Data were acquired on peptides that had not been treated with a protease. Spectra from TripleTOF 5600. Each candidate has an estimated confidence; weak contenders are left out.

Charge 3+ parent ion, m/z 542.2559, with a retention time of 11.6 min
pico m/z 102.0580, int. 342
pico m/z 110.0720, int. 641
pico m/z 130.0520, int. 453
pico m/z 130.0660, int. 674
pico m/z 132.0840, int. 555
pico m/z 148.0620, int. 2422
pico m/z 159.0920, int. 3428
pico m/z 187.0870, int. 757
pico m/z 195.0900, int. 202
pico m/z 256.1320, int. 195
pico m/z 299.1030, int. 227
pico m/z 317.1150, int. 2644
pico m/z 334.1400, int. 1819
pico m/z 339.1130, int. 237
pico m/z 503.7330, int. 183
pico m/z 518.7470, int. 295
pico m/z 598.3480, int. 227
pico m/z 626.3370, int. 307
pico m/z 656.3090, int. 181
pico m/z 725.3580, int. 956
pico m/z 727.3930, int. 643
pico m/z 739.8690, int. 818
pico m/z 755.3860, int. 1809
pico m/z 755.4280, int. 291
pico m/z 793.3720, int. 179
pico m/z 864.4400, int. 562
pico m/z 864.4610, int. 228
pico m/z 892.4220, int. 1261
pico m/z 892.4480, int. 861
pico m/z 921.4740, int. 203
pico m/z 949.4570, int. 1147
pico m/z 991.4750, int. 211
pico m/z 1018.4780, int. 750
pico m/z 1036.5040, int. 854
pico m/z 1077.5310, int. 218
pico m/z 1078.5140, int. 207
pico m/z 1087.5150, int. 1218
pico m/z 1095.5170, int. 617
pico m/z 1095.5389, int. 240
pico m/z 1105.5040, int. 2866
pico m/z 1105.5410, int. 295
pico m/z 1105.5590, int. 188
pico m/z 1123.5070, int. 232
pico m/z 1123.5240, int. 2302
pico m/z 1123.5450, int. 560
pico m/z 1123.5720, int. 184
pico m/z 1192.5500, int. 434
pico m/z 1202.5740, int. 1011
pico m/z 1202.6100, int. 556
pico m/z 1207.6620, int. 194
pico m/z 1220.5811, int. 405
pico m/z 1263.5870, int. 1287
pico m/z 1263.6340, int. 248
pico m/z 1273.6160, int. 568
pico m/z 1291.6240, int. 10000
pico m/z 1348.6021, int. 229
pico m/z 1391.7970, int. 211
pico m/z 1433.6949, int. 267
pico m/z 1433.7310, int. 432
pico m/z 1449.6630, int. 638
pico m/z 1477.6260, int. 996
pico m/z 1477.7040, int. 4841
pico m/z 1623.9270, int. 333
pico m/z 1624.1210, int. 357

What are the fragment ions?
y1 at 148.0620, y2 at 334.1400, b5 at 626.3370, b6 at 755.3860, b7 at 892.4480, b8 at 949.4570, b9 at 1036.5040, b9^2 at 518.7470, b10 at 1123.5240, b11 at 1220.5811, b12 at 1291.6240, b13 at 1477.7040, y1-H2O at 130.0520, b9-H2O at 1018.4780, b10-H2O at 1105.5040, b11-H2O at 1202.5740, b12-H2O at 1273.6160, a5 at 598.3480, a6 at 727.3930, a8 at 921.4740, a10 at 1095.5389, a12 at 1263.6340, internal HG at 195.0900, internal SPA at 256.1320, internal PRSWEH at 793.3720, immonium H at 110.0720, immonium W at 159.0920

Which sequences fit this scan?
VPRSWEHGSSPAWE
Assignment confidence: high, 99%

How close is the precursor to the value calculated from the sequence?
Computed m/z 542.2549, giving +1.8 ppm error.